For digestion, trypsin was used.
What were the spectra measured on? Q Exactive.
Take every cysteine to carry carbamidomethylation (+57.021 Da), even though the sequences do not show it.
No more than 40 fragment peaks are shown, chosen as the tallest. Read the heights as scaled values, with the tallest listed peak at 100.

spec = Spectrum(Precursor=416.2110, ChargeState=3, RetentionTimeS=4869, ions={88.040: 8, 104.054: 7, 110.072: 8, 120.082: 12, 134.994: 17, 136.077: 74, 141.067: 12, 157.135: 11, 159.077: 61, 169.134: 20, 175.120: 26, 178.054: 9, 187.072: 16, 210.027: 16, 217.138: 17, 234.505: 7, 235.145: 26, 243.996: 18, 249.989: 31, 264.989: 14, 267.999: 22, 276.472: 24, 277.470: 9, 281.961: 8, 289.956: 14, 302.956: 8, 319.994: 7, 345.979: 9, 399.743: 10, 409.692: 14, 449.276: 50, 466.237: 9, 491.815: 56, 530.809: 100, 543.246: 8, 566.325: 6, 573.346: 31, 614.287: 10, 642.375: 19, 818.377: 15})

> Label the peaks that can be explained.
- 175.120: y1 +R
- 543.246: y4 +HAC
- 614.287: y5 +A
- 818.377: y7 +GF
- 409.692: y7++
- 466.237: y8++ +L
- 217.138: a2
- 104.054: imm(M)
- 110.072: imm(H)
- 120.082: imm(F)

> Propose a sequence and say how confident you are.
IMALGFAHACR
Match confidence: confident, 99%
Alternatives: nothing close

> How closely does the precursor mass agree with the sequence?
Expected m/z 416.2110; deviation +0.1 ppm.

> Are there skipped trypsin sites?
Missed cleavages: none.

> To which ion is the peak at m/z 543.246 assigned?
At m/z 543.246: y4, corresponding to the last 4 residues (HACR), charge 1+.